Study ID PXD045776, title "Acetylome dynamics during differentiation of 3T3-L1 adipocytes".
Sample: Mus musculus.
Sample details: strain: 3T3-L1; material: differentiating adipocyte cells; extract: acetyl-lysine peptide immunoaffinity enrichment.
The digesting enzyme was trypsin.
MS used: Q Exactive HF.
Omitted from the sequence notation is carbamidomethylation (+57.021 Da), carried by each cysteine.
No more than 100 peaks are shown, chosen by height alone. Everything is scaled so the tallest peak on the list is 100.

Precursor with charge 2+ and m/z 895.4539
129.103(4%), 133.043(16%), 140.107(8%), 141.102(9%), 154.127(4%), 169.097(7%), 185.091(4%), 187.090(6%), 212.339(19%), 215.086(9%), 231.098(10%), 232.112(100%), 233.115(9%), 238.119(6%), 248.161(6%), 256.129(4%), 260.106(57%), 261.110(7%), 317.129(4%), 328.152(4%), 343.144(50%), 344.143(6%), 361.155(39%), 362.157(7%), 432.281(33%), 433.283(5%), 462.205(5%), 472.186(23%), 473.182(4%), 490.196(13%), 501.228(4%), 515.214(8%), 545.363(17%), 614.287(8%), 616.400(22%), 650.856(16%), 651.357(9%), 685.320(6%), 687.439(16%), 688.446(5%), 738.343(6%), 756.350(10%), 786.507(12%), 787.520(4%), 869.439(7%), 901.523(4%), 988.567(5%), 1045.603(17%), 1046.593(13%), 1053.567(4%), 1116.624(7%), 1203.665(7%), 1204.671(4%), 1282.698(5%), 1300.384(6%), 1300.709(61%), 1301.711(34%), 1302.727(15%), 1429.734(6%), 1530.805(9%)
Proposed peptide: CVTEPSAGSDVAAIK(prop)TK
Confidence in the match: highly likely
Also possible: -
Modifications: propionylation on K15
Elemental formula: C75H128N20O28S
Calculated monoisotopic mass: 1788.8928 Da
Cleavages seen: 14 of 16
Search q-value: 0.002
From protein: Medium-chain specific acyl-CoA dehydrogenase, mitochondrial (Acadm, P45952)
Stretches of unproven order: C1-V2, T16-K17
Marked peaks: y1-H2O = 129.10, a1 = 133.04, internal PS = 185.09, internal TE = 231.10, a2 = 232.11, a2 M+1 = 233.12, internal PSA-H2O = 238.12, y2 = 248.16, internal PSA = 256.13, b2 = 260.11, b2 M+1 = 261.11, internal TEP = 328.15, b3-H2O = 343.14, b3 = 361.16, b3 M+1 = 362.16, y3 = 432.28, y3 M+1 = 433.28, b4-H2O = 472.19, b4 = 490.20, y4 = 545.36, y5 = 616.40, y13^2 = 650.86, y13^2 M+1 = 651.36, y6 = 687.44, y6 M+1 = 688.45, y7 = 786.51, y8 = 901.52, y9 = 988.57, y10 = 1045.60, y11 = 1116.62, y12 = 1203.67, y12 M+1 = 1204.67, y13-H2O = 1282.70, y13 = 1300.71, y13 M+1 = 1301.71, y14 = 1429.73, y15 = 1530.81